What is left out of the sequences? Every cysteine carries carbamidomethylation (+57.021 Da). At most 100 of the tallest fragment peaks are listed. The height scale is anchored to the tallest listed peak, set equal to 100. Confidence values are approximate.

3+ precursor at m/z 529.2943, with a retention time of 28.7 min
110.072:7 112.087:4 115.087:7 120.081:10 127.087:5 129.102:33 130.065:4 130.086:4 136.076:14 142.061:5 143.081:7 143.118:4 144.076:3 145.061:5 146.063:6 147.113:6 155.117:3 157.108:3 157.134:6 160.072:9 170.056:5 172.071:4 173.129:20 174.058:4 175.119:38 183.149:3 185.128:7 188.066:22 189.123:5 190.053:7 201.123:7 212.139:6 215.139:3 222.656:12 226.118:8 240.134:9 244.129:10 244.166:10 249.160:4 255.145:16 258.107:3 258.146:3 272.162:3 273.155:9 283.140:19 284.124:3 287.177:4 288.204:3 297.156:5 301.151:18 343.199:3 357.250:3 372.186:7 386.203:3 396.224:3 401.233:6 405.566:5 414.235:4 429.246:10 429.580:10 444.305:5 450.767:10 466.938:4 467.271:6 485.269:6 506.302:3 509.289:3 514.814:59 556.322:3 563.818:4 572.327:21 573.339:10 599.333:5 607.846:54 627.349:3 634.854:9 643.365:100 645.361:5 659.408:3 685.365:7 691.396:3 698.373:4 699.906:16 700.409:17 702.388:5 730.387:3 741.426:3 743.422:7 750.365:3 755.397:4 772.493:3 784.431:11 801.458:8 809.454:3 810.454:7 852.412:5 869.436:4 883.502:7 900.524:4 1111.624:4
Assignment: (+43.01)-GSLAADKVVEEIRR (99%)
Modified residues: carbamylation on the N-terminus; Calculated monoisotopic mass: 1584.8584 Da; Source protein: Peroxisomal multifunctional enzyme type 2 (HSD17B4, P51659); Protein's organism: Homo sapiens; Observed mass: 1584.861 Da; Stretches of unproven order: I12-R13
Matched peaks: 112.087: Imm-R-NH3, 115.087: int AA-CO, 143.081: int AA, 157.108: y(1)-H2O, 157.134: int LA-CO, 160.072: a(2), 170.056: b(2)-H2O, 173.129: int SL-CO, 175.119: y(1), 185.128: int LA, 188.066: b(2), 201.123: int SL, 222.656: y(3)++, 244.129: int DK, 258.107: int AAD, 272.162: int SLA, 273.155: a(3), 283.140: b(3)-H2O, 287.177: y(4)++, 301.151: b(3), 343.199: int DKV, 372.186: b(4), 386.203: int AADK, 401.233: y(6)++, 414.235: int ADKV, 429.246: y(11)+++, 429.580: y(11)+++ isotope, 444.305: y(3), 450.767: y(7)++, 466.938: y(12)+++, 467.271: y(12)+++ isotope, 506.302: y(8)-NH3++, 514.814: y(8)++, 556.322: y(4)-NH3, 563.818: y(9)-NH3++, 572.327: y(9)++, 599.333: y(10)-NH3++, 607.846: y(10)++, 634.854: y(11)-NH3++, 643.365: y(11)++, 685.365: y(5)-NH3, 691.396: y(12)-NH3++, 699.906: y(12)++, 700.409: y(12)++ isotope, 702.388: y(5), 743.422: y(13)++, 784.431: y(6)-NH3, 801.458: y(6), 883.502: y(7)-NH3, 900.524: y(7)

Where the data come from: The sample was obtained from Homo sapiens. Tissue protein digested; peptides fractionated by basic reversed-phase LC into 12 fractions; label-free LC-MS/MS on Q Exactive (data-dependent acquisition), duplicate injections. Conditions of this sample: material: lung tissue; clinical group: lung squamous cell carcinoma tumor; method: label-free LC-MS/MS, Q Exactive, basic reversed-phase fractionation; fraction: bRPLC fraction 12. Enzymatic digestion was performed using trypsin. Note that fragmentation was by HCD.